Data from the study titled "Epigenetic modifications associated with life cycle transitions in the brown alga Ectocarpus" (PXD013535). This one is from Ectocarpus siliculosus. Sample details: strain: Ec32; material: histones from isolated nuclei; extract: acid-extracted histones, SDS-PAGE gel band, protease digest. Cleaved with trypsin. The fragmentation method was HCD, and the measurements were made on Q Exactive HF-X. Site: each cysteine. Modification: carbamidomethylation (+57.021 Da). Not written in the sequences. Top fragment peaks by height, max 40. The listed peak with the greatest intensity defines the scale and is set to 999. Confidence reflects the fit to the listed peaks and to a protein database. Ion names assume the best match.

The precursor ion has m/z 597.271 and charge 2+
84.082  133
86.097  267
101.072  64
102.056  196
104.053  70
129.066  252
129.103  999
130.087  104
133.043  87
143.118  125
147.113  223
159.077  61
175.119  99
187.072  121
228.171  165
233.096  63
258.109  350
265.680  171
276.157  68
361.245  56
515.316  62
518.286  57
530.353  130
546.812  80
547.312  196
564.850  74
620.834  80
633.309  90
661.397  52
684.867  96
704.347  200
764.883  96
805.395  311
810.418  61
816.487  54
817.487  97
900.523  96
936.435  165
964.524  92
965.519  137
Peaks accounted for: [(84.082, "Imm-K-NH3"), (86.097, "Imm-L/I"), (101.072, "a2+"), (102.056, "Imm-E"), (104.053, "Imm-M"), (129.066, "b2+"), (129.103, "y1-H2O+"), (130.087, "y1-NH3+"), (147.113, "y1+"), (258.109, "b3+"), (276.157, "y2+"), (518.286, "y4+"), (633.309, "y5+"), (704.347, "y6+"), (805.395, "y7+"), (936.435, "y8+")]
Proposed sequence: AGEMTADEIEK
ID confidence: 0.99
Close rivals: none in contention
Chemical formula: C48H80N12O21S
Calculated monoisotopic mass: 1192.5282 Da
Cleavages seen: 8 of 10
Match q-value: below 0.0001
Organism: Ectocarpus siliculosus
Precursor neutral mass: 1192.527 Da